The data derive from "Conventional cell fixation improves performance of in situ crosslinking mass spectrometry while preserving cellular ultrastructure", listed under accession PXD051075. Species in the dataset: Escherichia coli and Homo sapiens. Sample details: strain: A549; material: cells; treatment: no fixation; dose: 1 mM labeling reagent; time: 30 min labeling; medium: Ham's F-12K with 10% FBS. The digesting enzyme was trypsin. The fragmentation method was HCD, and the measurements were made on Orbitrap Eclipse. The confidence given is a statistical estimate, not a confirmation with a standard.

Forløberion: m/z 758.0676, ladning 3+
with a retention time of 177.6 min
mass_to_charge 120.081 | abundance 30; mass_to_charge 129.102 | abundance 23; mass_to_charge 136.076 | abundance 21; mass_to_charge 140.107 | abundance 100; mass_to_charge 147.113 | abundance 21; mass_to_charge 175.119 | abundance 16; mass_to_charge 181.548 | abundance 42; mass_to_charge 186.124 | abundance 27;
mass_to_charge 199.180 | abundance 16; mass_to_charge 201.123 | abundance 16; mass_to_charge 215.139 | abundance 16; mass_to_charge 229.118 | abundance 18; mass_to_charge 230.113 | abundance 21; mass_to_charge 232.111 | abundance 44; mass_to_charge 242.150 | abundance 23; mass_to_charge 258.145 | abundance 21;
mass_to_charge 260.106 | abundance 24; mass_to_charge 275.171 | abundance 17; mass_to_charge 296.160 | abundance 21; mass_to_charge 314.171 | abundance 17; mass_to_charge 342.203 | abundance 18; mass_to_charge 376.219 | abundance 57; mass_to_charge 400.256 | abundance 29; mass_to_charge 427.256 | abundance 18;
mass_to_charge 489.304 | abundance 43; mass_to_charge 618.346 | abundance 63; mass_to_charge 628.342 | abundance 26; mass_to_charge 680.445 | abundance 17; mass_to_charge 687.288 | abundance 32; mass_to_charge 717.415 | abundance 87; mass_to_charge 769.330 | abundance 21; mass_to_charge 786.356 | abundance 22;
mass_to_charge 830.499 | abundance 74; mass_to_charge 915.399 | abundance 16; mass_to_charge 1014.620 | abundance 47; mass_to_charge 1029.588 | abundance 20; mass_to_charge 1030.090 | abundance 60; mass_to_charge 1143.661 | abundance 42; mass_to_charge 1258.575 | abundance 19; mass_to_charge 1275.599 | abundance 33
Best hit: C[+57.0215]VANNQVETLEK[+56.0262]LVELTQK 90%
Mods: carbamidomethylation on C1 and propionylation on K12
Molecular formula: C97H166N26O34S
Precursor mass error: +1.3 ppm
Explained intensity: 64%
Backbone bonds with an ion: 13 of 18
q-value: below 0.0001
Species: Homo sapiens
Residues the ladder does not order: C1-V2, A3-Q6, T9-L10
Fragment annotation: y1-H2O+ 129.102, y1+ 147.113, VE-CO internal 201.123, TL internal 215.139, VE internal 229.118, TQ internal 230.113, a2+ 232.111, y2-NH3+ 258.145, b2+ 260.106, y2+ 275.171, EK[+56.0262]-H2O internal 296.160, EK[+56.0262] internal 314.171, LVE internal 342.203, y3+ 376.219, LEK[+56.0262] internal 427.256, y4+ 489.304, y5+ 618.346, b6+ 687.288, y6+ 717.415, b7-NH3+ 769.330, b7+ 786.356, y7+ 830.499, b8+ 915.399, y8+ 1014.620, y9+ 1143.661, b11+ 1258.575